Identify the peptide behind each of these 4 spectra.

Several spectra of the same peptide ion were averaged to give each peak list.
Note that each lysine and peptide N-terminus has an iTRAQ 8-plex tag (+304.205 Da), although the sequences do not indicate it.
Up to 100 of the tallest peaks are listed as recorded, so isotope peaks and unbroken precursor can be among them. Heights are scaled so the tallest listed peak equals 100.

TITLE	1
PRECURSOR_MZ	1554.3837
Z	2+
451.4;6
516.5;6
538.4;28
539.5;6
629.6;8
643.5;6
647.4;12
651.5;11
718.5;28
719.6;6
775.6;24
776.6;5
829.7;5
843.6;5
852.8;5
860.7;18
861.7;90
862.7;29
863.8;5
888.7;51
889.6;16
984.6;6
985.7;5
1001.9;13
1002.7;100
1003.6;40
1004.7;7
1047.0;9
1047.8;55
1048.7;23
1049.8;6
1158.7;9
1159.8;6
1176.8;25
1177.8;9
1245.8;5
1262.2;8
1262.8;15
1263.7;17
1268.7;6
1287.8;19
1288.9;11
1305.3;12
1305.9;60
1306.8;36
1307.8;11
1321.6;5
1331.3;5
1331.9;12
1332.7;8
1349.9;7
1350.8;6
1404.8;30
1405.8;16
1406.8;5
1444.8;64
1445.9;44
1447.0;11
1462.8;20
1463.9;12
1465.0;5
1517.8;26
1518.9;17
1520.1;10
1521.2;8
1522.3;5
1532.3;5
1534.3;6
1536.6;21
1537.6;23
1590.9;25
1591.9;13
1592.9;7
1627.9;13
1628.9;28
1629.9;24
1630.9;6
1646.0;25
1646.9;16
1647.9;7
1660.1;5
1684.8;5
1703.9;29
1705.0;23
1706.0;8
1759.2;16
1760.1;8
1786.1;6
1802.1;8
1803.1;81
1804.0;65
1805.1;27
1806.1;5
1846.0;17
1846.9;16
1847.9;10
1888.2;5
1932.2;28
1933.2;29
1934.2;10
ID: QTLAGLNPYSIQLVEEWPLISK (confidence 99%)
Modifications: only the fixed ones | Calculated monoisotopic mass: 3106.7528 Da | Order not fixed by the main ion series: Q1-L3, P8-Y9, P18-L19
Annotation: 451.4 -> y1, 516.5 -> b2-H2O, 538.4 -> y2, 539.5 -> y2 isotope, 629.6 -> b3-H2O, 647.4 -> b3, 651.5 -> y3, 718.5 -> b4, 719.6 -> b4 isotope, 775.6 -> b5, 776.6 -> b5 isotope, 843.6 -> y5-H2O, 860.7 -> a6, 861.7 -> y5, 862.7 -> y5 isotope, 888.7 -> b6, 889.6 -> b6 isotope, 984.6 -> b7-H2O, 1002.7 -> b7, 1003.6 -> b7 isotope, 1047.8 -> y6, 1048.7 -> y6 isotope, 1158.7 -> y7-H2O, 1176.8 -> y7, 1177.8 -> y7 isotope, 1245.8 -> b9-NH3, 1262.8 -> b9, 1287.8 -> y20++ or y8-H2O, 1305.9 -> y8, 1306.8 -> y8 isotope, 1331.9 -> b10-H2O, 1349.9 -> b10, 1350.8 -> b10 isotope, 1404.8 -> y9, 1405.8 -> y9 isotope, 1444.8 -> b11-H2O, 1445.9 -> b11-H2O isotope, 1462.8 -> b11, 1463.9 -> b11 isotope, 1590.9 -> b12, 1591.9 -> b12 isotope, 1646.0 -> y11, 1646.9 -> y11 isotope, 1703.9 -> b13, 1705.0 -> b13 isotope, 1759.2 -> y12, 1760.1 -> y12 isotope, 1786.1 -> b14-NH3, 1803.1 -> b14, 1804.0 -> b14 isotope, 1846.0 -> y13, 1846.9 -> y13 isotope, 1932.2 -> b15, 1933.2 -> b15 isotope

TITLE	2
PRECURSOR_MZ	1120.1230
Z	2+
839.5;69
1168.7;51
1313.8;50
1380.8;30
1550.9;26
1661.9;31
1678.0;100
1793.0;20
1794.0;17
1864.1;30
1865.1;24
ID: AADQGLVILQSPTVGYFR (confidence 90%)
Modifications: only the fixed ones | Calculated monoisotopic mass: 2238.2315 Da | Order not fixed by the main ion series: Q4-Q10, P12-R18
Annotation: 839.5 -> y7, 1168.7 -> b9-NH3, 1313.8 -> b10, 1678.0 -> y15, 1793.0 -> y16, 1794.0 -> y16 isotope, 1864.1 -> y17, 1865.1 -> y17 isotope

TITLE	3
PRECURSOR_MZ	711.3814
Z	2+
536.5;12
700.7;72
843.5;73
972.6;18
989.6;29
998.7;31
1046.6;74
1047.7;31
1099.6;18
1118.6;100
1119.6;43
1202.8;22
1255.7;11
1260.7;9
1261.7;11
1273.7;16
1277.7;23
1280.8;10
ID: AGMYDEK (confidence 90%)
Modifications: only the fixed ones | Calculated monoisotopic mass: 1420.7482 Da | Order not fixed by the main ion series: M3-K7
Annotation: 536.5 -> a3, 972.6 -> y5-NH3, 989.6 -> y5, 1046.6 -> y6, 1047.7 -> y6 isotope

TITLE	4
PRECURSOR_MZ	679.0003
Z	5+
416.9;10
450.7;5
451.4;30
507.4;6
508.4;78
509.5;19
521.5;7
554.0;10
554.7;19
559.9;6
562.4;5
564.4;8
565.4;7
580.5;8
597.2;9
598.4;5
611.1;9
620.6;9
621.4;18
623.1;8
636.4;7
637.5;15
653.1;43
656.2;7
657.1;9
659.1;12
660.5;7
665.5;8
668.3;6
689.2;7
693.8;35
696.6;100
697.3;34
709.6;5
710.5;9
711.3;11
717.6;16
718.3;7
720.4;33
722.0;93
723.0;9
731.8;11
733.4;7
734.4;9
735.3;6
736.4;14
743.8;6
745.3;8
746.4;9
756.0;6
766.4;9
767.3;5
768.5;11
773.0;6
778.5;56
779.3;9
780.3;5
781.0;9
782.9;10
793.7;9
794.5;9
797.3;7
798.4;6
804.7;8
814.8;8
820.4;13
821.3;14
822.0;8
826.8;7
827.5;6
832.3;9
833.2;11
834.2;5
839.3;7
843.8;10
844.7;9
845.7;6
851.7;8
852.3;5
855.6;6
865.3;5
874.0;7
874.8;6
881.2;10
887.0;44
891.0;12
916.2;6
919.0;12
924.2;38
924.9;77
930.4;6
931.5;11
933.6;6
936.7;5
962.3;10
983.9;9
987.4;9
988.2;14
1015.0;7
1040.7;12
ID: AVSIKPEAGVEGLNIADNAAQLIGK (confidence 99%)
Modifications: only the fixed ones | Calculated monoisotopic mass: 3389.9650 Da | Order not fixed by the main ion series: A1-S3, I4-K5, P6-V10, G12-L13, N14-I15, A16-A19, A20-Q21
Annotation: 451.4 -> y1, 508.4 -> y2, 509.5 -> y2 isotope, 554.7 -> b5++, 562.4 -> b3, 621.4 -> y3, 653.1 -> y10++, 734.4 -> y4, 735.3 -> y4 isotope, 766.4 -> y12++, 781.0 -> b10++, 851.7 -> y14++, 916.2 -> y15++, 933.6 -> y6

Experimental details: The biological material was derived from Arabidopsis thaliana. Dissociation method: CID. Expect fragment mass errors of up to 0.5 m/z.